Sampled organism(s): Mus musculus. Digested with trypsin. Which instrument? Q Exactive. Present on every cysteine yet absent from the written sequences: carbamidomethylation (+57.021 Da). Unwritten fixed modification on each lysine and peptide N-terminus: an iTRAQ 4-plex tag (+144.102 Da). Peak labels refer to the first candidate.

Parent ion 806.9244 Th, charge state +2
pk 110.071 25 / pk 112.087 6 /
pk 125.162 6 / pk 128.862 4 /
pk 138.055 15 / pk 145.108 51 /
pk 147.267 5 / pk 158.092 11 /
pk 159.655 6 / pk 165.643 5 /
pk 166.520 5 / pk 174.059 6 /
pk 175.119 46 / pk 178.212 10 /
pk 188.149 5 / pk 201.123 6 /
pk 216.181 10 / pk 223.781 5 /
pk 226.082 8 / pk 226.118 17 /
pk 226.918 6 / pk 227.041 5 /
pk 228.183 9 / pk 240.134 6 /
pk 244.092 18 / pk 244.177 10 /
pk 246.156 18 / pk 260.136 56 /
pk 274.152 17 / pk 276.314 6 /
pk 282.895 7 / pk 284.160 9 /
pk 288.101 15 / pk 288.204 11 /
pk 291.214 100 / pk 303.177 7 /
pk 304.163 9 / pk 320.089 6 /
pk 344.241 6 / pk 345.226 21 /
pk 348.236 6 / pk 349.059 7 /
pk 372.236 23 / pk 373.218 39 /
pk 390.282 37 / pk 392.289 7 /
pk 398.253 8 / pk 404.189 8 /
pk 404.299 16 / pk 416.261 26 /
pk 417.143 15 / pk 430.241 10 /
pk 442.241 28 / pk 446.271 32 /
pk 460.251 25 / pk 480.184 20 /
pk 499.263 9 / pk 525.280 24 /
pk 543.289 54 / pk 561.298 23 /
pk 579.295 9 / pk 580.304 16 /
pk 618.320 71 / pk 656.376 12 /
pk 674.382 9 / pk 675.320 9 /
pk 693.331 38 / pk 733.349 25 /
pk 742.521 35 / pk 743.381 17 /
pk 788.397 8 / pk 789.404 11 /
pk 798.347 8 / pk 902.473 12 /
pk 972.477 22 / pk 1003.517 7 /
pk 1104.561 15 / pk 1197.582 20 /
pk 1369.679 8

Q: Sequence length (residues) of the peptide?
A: Peptide length = 15 residues.

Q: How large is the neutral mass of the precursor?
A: First m/z − 1.00728, then × 2: 1611.834 Da.

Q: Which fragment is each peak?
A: 175.119 -> y1, 446.271 -> y4, 561.298 -> y5, 618.320 -> y6, 733.349 -> y7, 972.477 -> y10, 1197.582 -> y12, 1369.679 -> y14, 244.177 -> b1, 345.226 -> b2, 416.261 -> b3, 158.092 -> y1-NH3, 543.289 -> y5-H2O, 398.253 -> b3-H2O, 216.181 -> a1, 240.134 -> PAA internal, 244.092 -> AN[Deamidated]G internal, 112.087 -> Imm-R-NH3, 145.108 -> tag ion

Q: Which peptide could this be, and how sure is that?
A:
* VTAPQPAAN[Deamidated]GDLASR [0.99]

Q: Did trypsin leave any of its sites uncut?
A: Missed cleavages: none.